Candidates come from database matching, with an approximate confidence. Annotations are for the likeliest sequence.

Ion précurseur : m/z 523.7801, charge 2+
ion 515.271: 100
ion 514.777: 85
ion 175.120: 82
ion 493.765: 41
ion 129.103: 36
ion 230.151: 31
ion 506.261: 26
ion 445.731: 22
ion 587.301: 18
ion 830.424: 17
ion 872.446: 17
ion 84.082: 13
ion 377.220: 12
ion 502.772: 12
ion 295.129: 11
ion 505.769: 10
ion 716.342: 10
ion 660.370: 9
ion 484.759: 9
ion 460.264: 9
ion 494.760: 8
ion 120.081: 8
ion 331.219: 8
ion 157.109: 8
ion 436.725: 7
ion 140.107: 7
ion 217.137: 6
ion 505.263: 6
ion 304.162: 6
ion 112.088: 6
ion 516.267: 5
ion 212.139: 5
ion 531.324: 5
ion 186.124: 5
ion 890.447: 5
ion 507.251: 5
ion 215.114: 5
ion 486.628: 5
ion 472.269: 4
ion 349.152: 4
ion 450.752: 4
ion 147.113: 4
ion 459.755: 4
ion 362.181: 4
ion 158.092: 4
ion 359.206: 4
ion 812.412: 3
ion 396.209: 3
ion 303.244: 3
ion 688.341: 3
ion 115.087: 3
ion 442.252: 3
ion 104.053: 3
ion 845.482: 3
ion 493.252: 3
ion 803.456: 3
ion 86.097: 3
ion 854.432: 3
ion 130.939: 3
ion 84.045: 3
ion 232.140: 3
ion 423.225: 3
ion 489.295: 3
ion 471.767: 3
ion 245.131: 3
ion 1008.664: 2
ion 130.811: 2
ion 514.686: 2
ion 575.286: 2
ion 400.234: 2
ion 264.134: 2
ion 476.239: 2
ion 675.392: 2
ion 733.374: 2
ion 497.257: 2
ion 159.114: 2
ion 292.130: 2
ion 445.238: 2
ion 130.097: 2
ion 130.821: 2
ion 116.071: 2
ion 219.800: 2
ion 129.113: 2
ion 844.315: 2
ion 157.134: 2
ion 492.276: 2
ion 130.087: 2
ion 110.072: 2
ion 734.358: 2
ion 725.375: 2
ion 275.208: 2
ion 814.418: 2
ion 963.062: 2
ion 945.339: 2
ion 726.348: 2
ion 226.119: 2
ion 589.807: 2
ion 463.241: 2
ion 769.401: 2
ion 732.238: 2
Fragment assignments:
m/z 175.120: y1+ +R
m/z 331.219: y2+ +R
m/z 460.264: y3+ +E
m/z 575.286: y4+ +D
m/z 245.131: b2+ +ML
m/z 472.269: b4+ +AR
m/z 587.301: b5+ +D
m/z 716.342: b6+ +E
m/z 872.446: b7+ +R
m/z 436.725: b7++
m/z 157.109: y1-H2O+
m/z 158.092: y1-NH3+
m/z 442.252: y3-H2O+
m/z 854.432: b7-H2O+
m/z 217.137: a2+
m/z 514.777: precursor-H2O++
m/z 515.271: precursor-NH3++
m/z 84.045: imm(E-H2O)
m/z 86.097: imm(L/I)
m/z 104.053: imm(M)
m/z 112.088: imm(R-NH3)
m/z 129.113: imm(R)
Likeliest peptide: MLARDERR - 0.90
PTMs: none
Elemental formula: C41H75N17O13S
Calculated mass: 1045.5451 Da
Share of listed intensity explained: 46%
Backbone bonds with an ion: 5 of 7
Protein match: Reticulocalbin-3 (RCN3, Q96D15)
Residues: 164-171
Species: Homo sapiens
Precursor neutral mass: 1045.546 Da

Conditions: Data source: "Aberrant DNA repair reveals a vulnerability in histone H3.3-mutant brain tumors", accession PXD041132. The specimen is from Homo sapiens. Experimental condition: strain: U2OS; material: cells (histone gel bands from total extract). Protein digestion was performed with trypsin. Data were collected with HCD fragmentation on Q Exactive HF.